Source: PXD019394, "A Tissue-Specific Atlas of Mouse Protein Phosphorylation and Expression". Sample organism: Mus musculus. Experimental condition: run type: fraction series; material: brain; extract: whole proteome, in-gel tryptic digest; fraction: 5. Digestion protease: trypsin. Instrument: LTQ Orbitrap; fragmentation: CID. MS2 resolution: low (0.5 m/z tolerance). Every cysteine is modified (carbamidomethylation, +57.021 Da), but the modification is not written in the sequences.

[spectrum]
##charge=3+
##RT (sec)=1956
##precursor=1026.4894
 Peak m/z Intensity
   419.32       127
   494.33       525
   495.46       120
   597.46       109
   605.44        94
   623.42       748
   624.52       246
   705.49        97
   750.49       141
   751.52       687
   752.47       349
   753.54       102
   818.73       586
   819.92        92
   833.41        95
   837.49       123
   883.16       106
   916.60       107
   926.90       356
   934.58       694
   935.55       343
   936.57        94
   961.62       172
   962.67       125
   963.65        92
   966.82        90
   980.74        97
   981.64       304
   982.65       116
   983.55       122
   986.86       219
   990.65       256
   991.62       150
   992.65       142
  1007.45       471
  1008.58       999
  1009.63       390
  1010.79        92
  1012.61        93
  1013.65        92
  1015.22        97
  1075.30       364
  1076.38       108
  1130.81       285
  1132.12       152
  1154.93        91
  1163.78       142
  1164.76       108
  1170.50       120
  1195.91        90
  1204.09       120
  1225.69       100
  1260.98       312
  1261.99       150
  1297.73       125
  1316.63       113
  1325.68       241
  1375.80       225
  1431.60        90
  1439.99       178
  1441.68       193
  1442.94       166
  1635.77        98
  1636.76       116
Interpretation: AKEVENEQTPVSEPEEEKGSQ[Deamidated]PGPPVER
Posterior probability: 65%
Could also be: none found
Observed mass: 3076.446 Da
Fragment assignments: 597.46: y5, 751.52: y7, 752.47: y7 13C, 818.73: y15 2+, 926.90: y17 2+, 1007.45: y10-NH3, 1075.30: y20 2+, 1225.69: b11, 1260.98: y23 2+, 1325.68: y24 2+, 1439.99: y26 2+, 1441.68: b13, 1636.76: y15